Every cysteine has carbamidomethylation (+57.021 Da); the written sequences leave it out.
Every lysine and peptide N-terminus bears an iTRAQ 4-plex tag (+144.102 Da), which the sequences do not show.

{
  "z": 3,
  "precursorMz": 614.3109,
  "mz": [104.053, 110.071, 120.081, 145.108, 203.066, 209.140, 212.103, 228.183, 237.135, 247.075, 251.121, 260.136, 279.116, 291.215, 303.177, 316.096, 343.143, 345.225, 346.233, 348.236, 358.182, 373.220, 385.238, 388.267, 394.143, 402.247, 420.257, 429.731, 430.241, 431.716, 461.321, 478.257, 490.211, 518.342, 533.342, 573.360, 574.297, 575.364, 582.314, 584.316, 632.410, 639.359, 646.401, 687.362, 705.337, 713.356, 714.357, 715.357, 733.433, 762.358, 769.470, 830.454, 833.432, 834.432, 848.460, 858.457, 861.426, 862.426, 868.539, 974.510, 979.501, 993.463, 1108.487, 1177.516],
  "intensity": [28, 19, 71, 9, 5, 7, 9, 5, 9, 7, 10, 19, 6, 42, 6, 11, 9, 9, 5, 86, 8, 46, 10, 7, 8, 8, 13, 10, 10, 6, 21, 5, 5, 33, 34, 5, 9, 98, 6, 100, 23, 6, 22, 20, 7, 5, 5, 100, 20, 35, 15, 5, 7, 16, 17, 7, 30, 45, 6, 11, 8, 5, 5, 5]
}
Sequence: DIPNMFMDSAGGLGK
Confidence: firm
Runners-up: none in contention
Modified residues: only the fixed ones; Molecular formula: C74[13C]6H129N19[15N]2O24S2; Cleavages seen: 13 of 14; Protein: Erlin-2 (Erlin2, Q8BFZ9); Protein's organism: Mus musculus; Observed mass: 1839.911 Da; Order taken from the database: P3-N4
Peak identities:
291.22  y1
348.24  y2
461.32  y3
518.34  y4
575.36  y5
646.40  y6
733.43  y7
848.46  y8
979.50  y9
260.14  b1
373.22  b2
584.32  b4
715.36  b5
862.43  b6
993.46  b7
1108.49  b8
830.45  y8-H2O
1177.52  b9-H2O
345.23  a2
687.36  a5
834.43  a6
203.07  int. DS
212.10  int. PN
247.08  int. MD
251.12  int. MF-CO
279.12  int. MF
343.14  int. PNM
394.14  int. FMD
490.21  int. PNMF
104.05  immonium M
120.08  immonium F
145.11  whole tag

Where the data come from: Organism: Mus musculus. Sample conditions: material: sperm; itraq mix: Cmtm4 knockout and wild type. Protease for the digest: trypsin. Instrument = Q Exactive.